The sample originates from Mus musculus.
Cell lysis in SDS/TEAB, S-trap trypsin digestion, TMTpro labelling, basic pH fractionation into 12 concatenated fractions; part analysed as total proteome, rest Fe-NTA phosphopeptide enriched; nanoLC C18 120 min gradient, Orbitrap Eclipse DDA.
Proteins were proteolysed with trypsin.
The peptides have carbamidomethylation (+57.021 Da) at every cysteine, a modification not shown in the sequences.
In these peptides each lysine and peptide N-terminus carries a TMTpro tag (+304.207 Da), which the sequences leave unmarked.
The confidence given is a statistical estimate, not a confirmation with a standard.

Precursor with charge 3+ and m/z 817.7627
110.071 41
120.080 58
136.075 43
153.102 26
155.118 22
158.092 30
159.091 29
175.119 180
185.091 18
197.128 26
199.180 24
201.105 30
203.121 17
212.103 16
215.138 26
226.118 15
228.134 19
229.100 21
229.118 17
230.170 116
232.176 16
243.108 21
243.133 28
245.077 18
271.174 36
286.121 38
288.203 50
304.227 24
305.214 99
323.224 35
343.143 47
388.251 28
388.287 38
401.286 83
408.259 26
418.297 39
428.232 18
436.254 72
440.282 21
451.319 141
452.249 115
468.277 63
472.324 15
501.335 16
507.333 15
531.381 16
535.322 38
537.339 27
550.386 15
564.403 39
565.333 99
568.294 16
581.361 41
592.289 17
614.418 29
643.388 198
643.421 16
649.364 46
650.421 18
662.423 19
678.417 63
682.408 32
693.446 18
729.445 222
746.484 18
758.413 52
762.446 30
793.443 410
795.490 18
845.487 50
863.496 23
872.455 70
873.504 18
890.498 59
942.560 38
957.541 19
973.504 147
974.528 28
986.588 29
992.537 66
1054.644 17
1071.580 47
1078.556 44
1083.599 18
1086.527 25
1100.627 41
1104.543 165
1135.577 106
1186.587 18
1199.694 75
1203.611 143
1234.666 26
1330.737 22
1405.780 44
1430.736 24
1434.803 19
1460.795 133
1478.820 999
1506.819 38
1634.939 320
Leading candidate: M(+15.99)LLDPMGGIVMTNDGNAILR, 0.99
Modifications: oxidation on M1
Elemental formula: C98[13C]7H180N26[15N]2O32S3
Calculated monoisotopic mass: 2450.2656 Da
Mass error: +0.3 ppm
Bonds covered: 18 of 19
Species: Mus musculus
Measured neutral mass: 2450.266 Da
Peaks accounted for: y1-17 (158.09) | y1 (175.12) | int(GGI) (228.13) | int(GNA) (243.11) | y2-17 (271.17) | int(PMG) (286.12) | y2 (288.20) | tag ion (305.21) | int(PMGG) (343.14) | y3 (401.29) | b1 (452.25) | y4 (472.32) | b2-64 (501.34) | a2 (537.34) | b2 (565.33) | b3-64 (614.42) | y6 (643.39) | a3 (650.42) | b3 (678.42) | b4-64 (729.45) | y7 (758.41) | b4 (793.44) | y8 (872.46) | b5 (890.50) | b6-64 (957.54) | y9 (973.50) | b8-64 (1071.58) | b7 (1078.56) | y10-18 (1086.53) | y10 (1104.54) | b8 (1135.58) | y11-17 (1186.59) | y11 (1203.61) | y14 (1430.74)